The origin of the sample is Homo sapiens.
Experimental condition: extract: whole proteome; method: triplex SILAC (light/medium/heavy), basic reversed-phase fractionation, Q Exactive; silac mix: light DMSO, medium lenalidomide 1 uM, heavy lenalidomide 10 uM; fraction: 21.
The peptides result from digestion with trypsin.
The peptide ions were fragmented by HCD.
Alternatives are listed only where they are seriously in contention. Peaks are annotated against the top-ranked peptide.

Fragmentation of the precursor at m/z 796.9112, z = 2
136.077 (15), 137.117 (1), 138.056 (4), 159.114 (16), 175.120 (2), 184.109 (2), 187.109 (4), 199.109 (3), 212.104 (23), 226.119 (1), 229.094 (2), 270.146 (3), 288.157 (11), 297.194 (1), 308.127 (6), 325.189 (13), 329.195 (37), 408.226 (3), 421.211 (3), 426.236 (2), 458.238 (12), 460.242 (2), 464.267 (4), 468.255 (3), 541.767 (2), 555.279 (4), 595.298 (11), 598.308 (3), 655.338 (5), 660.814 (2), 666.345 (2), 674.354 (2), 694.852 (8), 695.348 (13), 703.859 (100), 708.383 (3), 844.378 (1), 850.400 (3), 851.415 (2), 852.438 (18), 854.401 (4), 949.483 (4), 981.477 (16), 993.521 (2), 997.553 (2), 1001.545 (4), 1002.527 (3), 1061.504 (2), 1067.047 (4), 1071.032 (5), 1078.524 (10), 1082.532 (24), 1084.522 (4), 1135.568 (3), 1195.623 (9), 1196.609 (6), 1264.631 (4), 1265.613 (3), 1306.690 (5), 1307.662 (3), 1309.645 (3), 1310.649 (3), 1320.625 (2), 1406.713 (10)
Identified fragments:
y1	175.120
y3	329.195
y4	458.238
y5	595.298
y6	708.383
y8	852.438
y9	981.477
y10	1082.532
y10²⁺	541.767
y11	1195.623
y11²⁺	598.308
y12	1309.645
y12²⁺	655.338
y13	1406.713
y13²⁺	703.859
b2	187.109
b11	1135.568
b12	1264.631
y13-H2O²⁺	694.852
y13-NH3²⁺	695.348
a2	159.114
internal PN-CO	184.109
internal PN	212.104
internal PNL	325.189
internal PNLT	426.236
internal PNLTE	555.279
y12 isotope	1310.649
Assignment: SVPNLTEGSLHEPGR
How sure: very strong, 99%
PTMs: none
Elemental formula: C67H109N21O24
Error: +7.8 ppm
Protein's organism: Homo sapiens